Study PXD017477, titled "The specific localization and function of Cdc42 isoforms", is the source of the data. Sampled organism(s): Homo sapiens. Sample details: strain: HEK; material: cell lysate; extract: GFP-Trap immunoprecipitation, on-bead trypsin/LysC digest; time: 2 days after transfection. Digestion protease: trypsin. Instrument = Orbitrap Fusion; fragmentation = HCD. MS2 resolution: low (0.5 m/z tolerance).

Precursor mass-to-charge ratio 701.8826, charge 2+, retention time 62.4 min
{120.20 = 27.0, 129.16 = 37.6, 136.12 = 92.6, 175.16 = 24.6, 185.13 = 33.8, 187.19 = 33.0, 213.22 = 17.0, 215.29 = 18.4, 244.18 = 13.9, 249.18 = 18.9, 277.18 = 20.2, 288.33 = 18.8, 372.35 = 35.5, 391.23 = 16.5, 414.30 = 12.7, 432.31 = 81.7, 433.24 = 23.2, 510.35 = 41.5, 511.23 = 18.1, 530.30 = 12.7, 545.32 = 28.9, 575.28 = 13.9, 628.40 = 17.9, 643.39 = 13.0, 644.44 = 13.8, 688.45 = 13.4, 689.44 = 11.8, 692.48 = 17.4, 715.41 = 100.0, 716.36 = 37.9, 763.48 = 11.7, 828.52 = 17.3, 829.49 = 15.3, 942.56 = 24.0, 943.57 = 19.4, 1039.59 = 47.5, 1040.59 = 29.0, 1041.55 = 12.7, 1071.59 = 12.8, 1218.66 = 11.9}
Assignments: 715.41 is y7; 432.31 is y4; 716.36 is y7 13C; 129.16 is y1-H2O; 185.13 is b2; 120.20 is imm. F; 942.56 is y9; 828.52 is y8; 575.28 is b5; 688.45 is b6; 1071.59 is y10; 414.30 is y4-H2O; 1218.66 is y11
Hits:
  LAFENLPSVPTSK	almost certain, 99%
Modifications: none
Calculated monoisotopic mass: 1401.7504 Da
Precursor mass error: +0.2 ppm
Matched intensity: 40%
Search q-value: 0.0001
Stretches of unproven order: L1-A2, P7-V9, P10-K13